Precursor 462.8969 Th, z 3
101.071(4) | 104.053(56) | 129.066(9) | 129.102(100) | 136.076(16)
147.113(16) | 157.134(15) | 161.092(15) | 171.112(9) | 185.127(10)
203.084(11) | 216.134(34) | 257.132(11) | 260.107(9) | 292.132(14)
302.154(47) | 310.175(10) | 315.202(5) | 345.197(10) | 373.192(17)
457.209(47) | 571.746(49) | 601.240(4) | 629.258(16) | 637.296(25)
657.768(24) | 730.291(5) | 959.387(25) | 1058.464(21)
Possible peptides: {"LSKVTQEC[+57.0215]MYK": 0.99}
Calculated monoisotopic mass: 1385.6683 Da
Precursor mass error: +0.4 ppm
Backbone bonds with an ion: 7 of 10
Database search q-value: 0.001
Source protein: Methionine aminopeptidase (map, Q88MI1)
Location: 124-134
Protein's organism: Pseudomonas putida
Residues the ladder does not order: S2-K3, T5-Q6, C8-M9
Peak identities: 101.071 imm(Q), 104.053 imm(M), 129.102 y1-H2O+, 136.076 imm(Y), 147.113 y1+, 310.175 y2+, 315.202 int SKV, 601.240 y4+, 637.296 y10++, 730.291 y5+, 959.387 y7+, 1058.464 y8+

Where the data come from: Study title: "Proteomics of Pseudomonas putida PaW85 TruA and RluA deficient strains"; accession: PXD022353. Sample source (organism): Pseudomonas putida KT2440. Experimental condition: strain: PaW85 (KT2440 isogenic); material: whole cells; genotype: truA deletion; medium: M9 glucose + casamino acids; time: mid-log phase. Peptides were produced with trypsin as the protease. Acquired on LTQ Orbitrap XL.